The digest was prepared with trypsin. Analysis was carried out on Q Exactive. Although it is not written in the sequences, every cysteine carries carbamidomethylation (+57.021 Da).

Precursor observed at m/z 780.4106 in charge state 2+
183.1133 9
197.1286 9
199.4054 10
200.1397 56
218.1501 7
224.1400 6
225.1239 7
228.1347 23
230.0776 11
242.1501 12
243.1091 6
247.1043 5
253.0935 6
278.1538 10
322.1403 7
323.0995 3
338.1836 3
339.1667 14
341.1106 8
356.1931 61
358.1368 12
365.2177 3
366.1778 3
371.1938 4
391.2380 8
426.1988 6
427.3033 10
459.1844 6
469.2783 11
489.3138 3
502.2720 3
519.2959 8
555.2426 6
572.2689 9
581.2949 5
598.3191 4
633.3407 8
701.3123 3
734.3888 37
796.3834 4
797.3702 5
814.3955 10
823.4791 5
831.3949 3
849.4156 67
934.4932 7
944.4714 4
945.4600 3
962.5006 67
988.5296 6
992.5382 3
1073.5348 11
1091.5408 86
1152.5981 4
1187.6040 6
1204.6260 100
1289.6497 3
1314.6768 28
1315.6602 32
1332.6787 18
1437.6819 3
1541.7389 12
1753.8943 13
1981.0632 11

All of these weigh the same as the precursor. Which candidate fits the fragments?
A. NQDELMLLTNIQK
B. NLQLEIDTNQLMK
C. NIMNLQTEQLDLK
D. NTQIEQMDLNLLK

Answer: B (NLQLEIDTNQLMK).

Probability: 0.99
Matched peaks:
a2 200.1397
b2 228.1347
int LQ 242.1501
int NQ 243.1091
y2 278.1538
b3-H2O 338.1836
b3-NH3 339.1667
b3 356.1931
int QLE 371.1938
y3 391.2380
int DTNQ 459.1844
b4 469.2783
y4-NH3 502.2720
y4 519.2959
b5-NH3 581.2949
b5 598.3191
y5 633.3407
y6 734.3888
y7 849.4156
y8 962.5006
y9-H2O 1073.5348
y9 1091.5408
y10-NH3 1187.6040
y10 1204.6260
y11-H2O 1314.6768
y11-NH3 1315.6602
y11 1332.6787